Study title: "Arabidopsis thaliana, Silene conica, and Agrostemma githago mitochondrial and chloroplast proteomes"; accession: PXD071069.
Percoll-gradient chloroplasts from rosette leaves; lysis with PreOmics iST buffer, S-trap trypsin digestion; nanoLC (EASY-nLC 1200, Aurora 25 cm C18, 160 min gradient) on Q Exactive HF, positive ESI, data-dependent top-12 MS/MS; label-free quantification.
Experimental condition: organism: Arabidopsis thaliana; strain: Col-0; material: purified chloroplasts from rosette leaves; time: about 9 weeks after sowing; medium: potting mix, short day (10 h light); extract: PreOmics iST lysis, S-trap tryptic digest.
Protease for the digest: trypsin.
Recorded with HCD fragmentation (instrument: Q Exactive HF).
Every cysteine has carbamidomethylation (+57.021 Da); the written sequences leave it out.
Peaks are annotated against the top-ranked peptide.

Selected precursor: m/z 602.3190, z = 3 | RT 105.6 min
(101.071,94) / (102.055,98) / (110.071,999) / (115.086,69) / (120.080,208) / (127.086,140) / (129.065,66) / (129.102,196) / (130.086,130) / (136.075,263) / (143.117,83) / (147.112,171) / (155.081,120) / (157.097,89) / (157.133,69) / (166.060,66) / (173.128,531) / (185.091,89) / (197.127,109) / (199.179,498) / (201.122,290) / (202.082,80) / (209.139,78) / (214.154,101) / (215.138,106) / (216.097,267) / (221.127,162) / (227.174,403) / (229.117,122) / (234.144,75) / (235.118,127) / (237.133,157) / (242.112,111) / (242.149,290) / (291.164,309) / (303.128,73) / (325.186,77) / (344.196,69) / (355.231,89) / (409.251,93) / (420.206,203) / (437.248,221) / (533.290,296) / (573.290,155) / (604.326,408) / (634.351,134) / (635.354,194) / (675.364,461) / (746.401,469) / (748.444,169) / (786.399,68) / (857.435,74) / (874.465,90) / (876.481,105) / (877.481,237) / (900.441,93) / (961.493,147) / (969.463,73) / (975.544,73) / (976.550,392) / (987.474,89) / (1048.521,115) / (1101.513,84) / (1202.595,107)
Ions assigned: 147.112 is y1 +K; 234.144 is y2 +S; 291.164 is y3 +G; 420.206 is y4 +E; 533.290 is y5 +L; 604.326 is y6 +A; 675.364 is y7 +A; 746.401 is y8 +A; 874.465 is y9 +Q; 961.493 is y10 +S; 1048.521 is y11 +S; 573.290 is y12++ +P; 1202.595 is y13 +G; 129.065 is b2 +AG; 242.149 is b3 +I; 355.231 is b4 +L; 129.102 is y1-H2O; 130.086 is y1-NH3; 857.435 is y9-NH3; 101.071 is a2; 214.154 is a3; 242.112 is internal GPS; 303.128 is internal SSQ; 102.055 is Imm-E; 120.080 is Imm-F
Candidate: AGILTFGPSSQAAALEGSK
Match probability: 0.99
Elemental formula: C79H129N21O27
Calculated monoisotopic mass: 1803.9367 Da
Precursor error: -0.8 ppm
Explained intensity: 39%
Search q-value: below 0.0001
Measured neutral mass: 1803.935 Da